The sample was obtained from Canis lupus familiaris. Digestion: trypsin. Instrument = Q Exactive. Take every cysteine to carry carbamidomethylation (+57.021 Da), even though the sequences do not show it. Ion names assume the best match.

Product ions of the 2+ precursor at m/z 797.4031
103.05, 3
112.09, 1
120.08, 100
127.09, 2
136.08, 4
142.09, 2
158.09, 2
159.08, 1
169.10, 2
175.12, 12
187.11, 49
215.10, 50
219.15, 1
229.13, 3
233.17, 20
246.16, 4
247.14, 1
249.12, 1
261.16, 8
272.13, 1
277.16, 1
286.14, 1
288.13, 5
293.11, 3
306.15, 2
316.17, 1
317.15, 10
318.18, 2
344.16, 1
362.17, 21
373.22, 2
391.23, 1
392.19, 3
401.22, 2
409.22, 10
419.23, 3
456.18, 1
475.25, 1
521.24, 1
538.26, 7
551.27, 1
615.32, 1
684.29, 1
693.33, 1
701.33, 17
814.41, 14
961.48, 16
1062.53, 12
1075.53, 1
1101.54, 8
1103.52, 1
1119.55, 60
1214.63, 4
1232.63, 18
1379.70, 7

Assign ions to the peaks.
112.09 (immonium R-17) | 120.08 (immonium F) | 136.08 (immonium Y) | 158.09 (y1-17) | 159.08 (internal GT) | 175.12 (y1) | 187.11 (a2) | 215.10 (b2) | 219.15 (internal VF-28) | 229.13 (y2-17) | 233.17 (internal FL-28) | 246.16 (y2) | 247.14 (internal VF) | 249.12 (internal TF) | 261.16 (internal FL) | 277.16 (internal LY) | 288.13 (internal GTF-18) | 293.11 (internal YE) | 306.15 (internal GTF) | 318.18 (internal FLG) | 344.16 (b3-18) | 362.17 (b3) | 392.19 (y3-17) | 409.22 (y3) | 456.18 (internal YEY) | 475.25 (b4) | 538.26 (y4) | 551.27 (y9-18^2) | 615.32 (b6-18) | 684.29 (y5-17) | 701.33 (y5) | 814.41 (y6) | 961.48 (y7) | 1062.53 (y8) | 1101.54 (y9-18) | 1119.55 (y9) | 1214.63 (y10-18) | 1232.63 (y10) | 1379.70 (y11)

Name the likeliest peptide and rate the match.
DVFLGTFLYEYAR
Match confidence: 99%

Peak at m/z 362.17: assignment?
mz=362.17; ion=b3; description=the first 3 residues (DVF), charge 1+

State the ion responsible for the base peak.
That peak, m/z 120.08, is immonium F: the immonium ion of phenylalanine.

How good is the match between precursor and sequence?
The error is +2.6 ppm relative to the theoretical m/z of 797.4010.